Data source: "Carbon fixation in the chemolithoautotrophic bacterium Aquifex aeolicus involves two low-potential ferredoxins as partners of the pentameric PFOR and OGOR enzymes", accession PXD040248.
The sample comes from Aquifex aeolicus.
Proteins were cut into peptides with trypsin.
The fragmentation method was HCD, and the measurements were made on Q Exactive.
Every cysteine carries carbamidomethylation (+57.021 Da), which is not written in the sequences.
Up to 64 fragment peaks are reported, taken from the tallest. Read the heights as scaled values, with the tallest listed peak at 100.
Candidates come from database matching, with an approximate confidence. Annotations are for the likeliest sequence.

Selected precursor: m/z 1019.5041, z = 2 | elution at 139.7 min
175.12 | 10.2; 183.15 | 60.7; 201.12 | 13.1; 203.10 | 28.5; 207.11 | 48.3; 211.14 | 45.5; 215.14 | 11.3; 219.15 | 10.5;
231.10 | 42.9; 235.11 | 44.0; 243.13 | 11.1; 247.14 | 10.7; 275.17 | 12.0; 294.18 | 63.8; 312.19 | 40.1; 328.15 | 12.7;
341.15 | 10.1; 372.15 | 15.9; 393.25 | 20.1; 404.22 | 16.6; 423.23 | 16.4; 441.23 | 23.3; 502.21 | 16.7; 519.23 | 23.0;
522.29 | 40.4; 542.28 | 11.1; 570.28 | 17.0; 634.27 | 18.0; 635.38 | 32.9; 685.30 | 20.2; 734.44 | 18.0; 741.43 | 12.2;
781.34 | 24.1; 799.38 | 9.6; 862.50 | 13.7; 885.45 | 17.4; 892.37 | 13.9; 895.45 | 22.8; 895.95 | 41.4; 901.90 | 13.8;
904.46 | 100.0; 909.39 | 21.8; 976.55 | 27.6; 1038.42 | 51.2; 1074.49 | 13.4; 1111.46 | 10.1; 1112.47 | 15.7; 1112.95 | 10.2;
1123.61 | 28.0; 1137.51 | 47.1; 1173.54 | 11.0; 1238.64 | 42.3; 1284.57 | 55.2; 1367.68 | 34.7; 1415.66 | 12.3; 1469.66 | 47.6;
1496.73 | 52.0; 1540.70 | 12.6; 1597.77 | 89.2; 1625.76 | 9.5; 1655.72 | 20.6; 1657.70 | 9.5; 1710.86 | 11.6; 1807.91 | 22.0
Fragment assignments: 294.18 = y_2 +FK; 393.25 = y_3 +V; 522.29 = y_4 +E; 635.38 = y_5 +I; 734.44 = y_6 +V; 862.50 = y_7 +Q; 976.55 = y_8 +N; 1123.61 = y_9 +F; 1238.64 = y_10 +D; 1367.68 = y_11 +E; 1496.73 = y_12 +E; 1597.77 = y_13 +T; 799.38 = y_13 2+; 1710.86 = y_14 +L; 1807.91 = y_15 +P; 904.46 = y_15 2+; 231.10 = b_2 +TE; 328.15 = b_3 +P; 441.23 = b_4 +L; 542.28 = b_5 +T; 895.45 = y_15-H2O 2+; 895.95 = y_15-NH3 2+; 423.23 = b_4-H2O; 203.10 = a_2; 183.15 = int(PL-CO); 211.14 = int(PL); 215.14 = int(LT); 219.15 = int(VF-CO); 243.13 = int(IE); 247.14 = int(VF); 312.19 = int(PLT); 570.28 = int(PLTEE); 685.30 = int(PLTEED)
Peptide: TEPLTEEDFNQVIEVFK (0.99)
Modifications: none | Molecular formula: C92H140N20O32 | Mass error: -0.3 ppm | Explained intensity: 61% | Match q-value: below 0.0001 | Source protein: Uncharacterized protein aq_1356 (aq_1356, O67369) | Location: 23-39 | Protein's organism: Aquifex aeolicus | Observed mass: 2036.994 Da